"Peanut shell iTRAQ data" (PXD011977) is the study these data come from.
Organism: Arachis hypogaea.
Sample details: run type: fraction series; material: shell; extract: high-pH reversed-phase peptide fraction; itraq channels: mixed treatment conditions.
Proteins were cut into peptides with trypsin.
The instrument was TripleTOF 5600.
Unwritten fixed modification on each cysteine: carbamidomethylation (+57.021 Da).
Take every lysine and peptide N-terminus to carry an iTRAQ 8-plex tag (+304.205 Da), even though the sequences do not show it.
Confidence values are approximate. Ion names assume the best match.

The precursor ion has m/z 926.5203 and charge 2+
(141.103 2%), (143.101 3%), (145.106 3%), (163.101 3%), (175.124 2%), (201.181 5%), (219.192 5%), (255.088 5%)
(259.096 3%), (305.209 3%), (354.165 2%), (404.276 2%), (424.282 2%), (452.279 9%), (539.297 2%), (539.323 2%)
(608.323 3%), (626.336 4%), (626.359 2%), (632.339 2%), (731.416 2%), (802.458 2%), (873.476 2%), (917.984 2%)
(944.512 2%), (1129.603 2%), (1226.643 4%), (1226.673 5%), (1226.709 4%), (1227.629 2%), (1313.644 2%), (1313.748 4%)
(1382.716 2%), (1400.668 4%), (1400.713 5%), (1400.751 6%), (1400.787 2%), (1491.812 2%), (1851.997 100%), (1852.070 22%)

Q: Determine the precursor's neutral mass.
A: Result 1851.026 Da; calc: (m/z − 1.00728) × 2.

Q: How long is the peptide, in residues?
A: The peptide has 15 residues.

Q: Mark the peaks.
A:
- y(5), 632.34
- y(6), 731.42
- y(7), 802.46
- y(11), 1129.60
- y(12), 1226.67
- y(14), 1400.71
- b(1), 452.28
- b(2), 539.32
- b(3), 626.34
- b(13), 1491.81
- y(14)-H2O, 1382.72
- b(3)-H2O, 608.32
- a(1), 424.28
- prec-NH3++, 917.98
- prec, 1852.00
- intact tag, 305.21

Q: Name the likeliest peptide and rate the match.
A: FSSPGQAAAVSALWR, secure

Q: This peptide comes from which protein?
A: Nuclear pore complex protein NUP35 (Ahy_A02g004963, A0A445E5I6), residues 32 to 46; the same sequence is also encoded elsewhere (other genes: 1).

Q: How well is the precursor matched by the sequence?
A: By calculation the m/z is 926.5046, which means an error of +17.0 ppm.